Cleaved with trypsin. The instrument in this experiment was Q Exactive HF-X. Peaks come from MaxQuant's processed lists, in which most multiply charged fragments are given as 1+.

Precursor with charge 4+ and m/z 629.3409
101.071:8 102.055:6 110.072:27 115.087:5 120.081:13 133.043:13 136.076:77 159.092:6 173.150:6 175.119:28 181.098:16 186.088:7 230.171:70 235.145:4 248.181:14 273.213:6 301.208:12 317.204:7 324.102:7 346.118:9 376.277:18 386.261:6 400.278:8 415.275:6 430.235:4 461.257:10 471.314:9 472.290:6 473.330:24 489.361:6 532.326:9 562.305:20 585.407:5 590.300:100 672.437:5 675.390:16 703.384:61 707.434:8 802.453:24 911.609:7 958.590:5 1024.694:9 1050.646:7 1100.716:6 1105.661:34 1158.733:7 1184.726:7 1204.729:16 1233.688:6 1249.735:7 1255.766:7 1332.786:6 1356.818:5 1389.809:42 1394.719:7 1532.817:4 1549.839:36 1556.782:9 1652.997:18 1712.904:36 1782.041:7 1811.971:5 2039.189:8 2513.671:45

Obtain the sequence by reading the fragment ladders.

The precursor at m/z 629.3409, charge 4+, has a neutral mass of 2513.334 Da.

y ladder, read from the C-terminal end, beginning with water plus a proton (19.018):
y1 175.119: +156.101 = R
y(n) 472.290: +297.171 = a gap (residues unknown)
y(n) 958.590: +486.300 = a gap consistent with E + K(+229.16)
y(n) 1105.661: +147.071 = F
y(n) 1204.729: +99.068 = V
y(n) 1332.786: +128.057 = Q
y(n) 1389.809: +57.023 = G
y(n) 1549.839: +160.030 = C(+57.02)
y(n) 1712.904: +163.065 = Y
y(n) 1811.971: +99.067 = V
Subtracting the last y ion from MH+: 702.37 = a gap (residues unknown)

b ladder as read from the N-terminus, with a proton (1.007) as the base:
b1 317.204: +316.197 = S with the terminal +229.16
b3 461.257: +144.053 = a gap consistent with G + S
b4 590.300: +129.043 = E
b5 703.384: +113.084 = L/I
b6 802.453: +99.069 = V

Reading, N- to C-terminus: [TMT6plex]-S<gap 144.053>ELVYC[Carbamidomethyl]GQVF<gap 486.300><gap 297.171>R (unresolved stretches are given as masses). Leu and Ile weigh the same, so both are written L.

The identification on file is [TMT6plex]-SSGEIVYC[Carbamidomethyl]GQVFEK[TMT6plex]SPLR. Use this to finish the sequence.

SG accounts for the 144.053 gap (calc. 144.053).
EK[TMT6plex] accounts for the 486.300 gap (calc. 486.300).
SPL accounts for the 297.171 gap (calc. 297.169).
Whole peptide: calculated 2513.335 Da, measured 2513.334.

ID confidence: 0.99
Fragment ions: y1 (175.119), y4 (472.290), y5++ (415.275), y6 (958.590), y7 (1105.661), y8 (1204.729), y9 (1332.786), y10 (1389.809), y11 (1549.839), y12 (1712.904), y13 (1811.971), b1 (317.204), b3 (461.257), b4 (590.300), b5 (703.384), b6 (802.453), y11-NH3 (1532.817), a4 (562.305), a5 (675.390), internal GQ (186.088), internal YC[Carbamidomethyl] (324.102), internal C[Carbamidomethyl]GQ (346.118), Imm-Q (101.071), Imm-E (102.055), Imm-F (120.081), Imm-C(cam) (133.043), Imm-Y (136.076), whole tag (230.171)